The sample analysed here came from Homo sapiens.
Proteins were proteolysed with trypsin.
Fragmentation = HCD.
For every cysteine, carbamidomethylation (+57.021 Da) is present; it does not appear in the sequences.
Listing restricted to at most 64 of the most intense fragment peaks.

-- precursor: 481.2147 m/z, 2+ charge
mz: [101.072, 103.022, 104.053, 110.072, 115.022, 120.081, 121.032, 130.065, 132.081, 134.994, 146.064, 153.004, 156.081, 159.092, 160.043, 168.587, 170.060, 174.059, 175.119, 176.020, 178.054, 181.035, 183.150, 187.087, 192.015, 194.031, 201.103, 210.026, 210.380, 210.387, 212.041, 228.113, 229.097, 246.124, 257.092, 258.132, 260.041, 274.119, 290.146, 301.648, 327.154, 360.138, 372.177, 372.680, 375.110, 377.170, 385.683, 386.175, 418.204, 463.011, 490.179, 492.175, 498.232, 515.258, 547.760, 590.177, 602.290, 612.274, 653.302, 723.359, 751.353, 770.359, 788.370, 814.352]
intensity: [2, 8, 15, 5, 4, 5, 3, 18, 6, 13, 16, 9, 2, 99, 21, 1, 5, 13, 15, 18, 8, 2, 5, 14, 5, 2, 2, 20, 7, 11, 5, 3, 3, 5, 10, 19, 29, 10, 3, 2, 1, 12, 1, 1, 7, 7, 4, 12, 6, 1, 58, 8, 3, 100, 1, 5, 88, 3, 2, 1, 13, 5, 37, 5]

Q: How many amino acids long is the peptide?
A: 7 residues.

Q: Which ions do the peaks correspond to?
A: 101.07 (Imm-Q), 104.05 (Imm-M), 146.06 (a1), 159.09 (Imm-W), 174.06 (b1), 175.12 (y1), 246.12 (int WS-CO), 258.13 (y4^2+), 274.12 (int WS), 290.15 (y2), 301.65 (y5^2+), 360.14 (b2), 385.68 (y6-H2O^2+), 386.18 (y6-NH3^2+), 418.20 (y3), 498.23 (y4-NH3), 515.26 (y4), 602.29 (y5), 770.36 (y6-H2O), 788.37 (y6)

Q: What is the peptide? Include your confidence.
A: [Acetyl]-MWSPQDR (0.99)

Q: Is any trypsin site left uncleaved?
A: No, none.

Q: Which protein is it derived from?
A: DENN domain-containing protein 2B (DENND2B, P78524), residues 529 to 535.

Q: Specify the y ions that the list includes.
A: y1, y2, y3, y4, y5 and y6.